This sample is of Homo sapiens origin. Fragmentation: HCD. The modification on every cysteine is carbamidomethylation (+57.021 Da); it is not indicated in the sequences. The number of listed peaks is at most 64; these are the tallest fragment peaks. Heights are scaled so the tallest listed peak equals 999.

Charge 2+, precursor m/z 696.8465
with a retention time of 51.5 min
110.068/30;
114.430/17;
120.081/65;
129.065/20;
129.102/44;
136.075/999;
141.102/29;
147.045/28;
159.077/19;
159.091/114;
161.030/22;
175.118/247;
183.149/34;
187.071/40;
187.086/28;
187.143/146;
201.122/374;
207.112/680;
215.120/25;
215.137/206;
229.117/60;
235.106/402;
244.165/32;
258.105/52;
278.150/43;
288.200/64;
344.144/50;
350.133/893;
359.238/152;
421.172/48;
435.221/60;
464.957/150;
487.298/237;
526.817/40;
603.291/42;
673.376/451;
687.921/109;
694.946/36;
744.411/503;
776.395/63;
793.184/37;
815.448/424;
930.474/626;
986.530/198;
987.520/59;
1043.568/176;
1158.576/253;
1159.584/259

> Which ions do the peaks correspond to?
- 136.08: immonium Y
- 159.08: internal-AD-CO
- 159.09: immonium W
- 175.12: y1
- 187.07: internal-AD
- 201.12: internal-DI-CO
- 207.11: a2
- 229.12: internal-DI
- 235.11: b2
- 258.11: internal-DAA
- 288.20: y2
- 344.14: internal-DID
- 350.13: b3
- 359.24: y3
- 487.30: y4
- 673.38: y5
- 744.41: y6
- 815.45: y7
- 930.47: y8
- 1158.58: y10
- 1159.58: y10 isotope

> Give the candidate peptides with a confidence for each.
YADIDAAWQALR
Estimated confidence: 99%
Runners-up: none

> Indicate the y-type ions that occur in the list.
y1, y2, y3, y4, y5, y6, y7, y8 and y10.

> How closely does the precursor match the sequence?
The error is -3.5 ppm relative to the theoretical m/z of 696.8490.

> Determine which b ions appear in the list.
b2 and b3.

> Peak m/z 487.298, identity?
The identity of the m/z 487.298 peak is y4: the last 4 residues (QALR), charge 1+.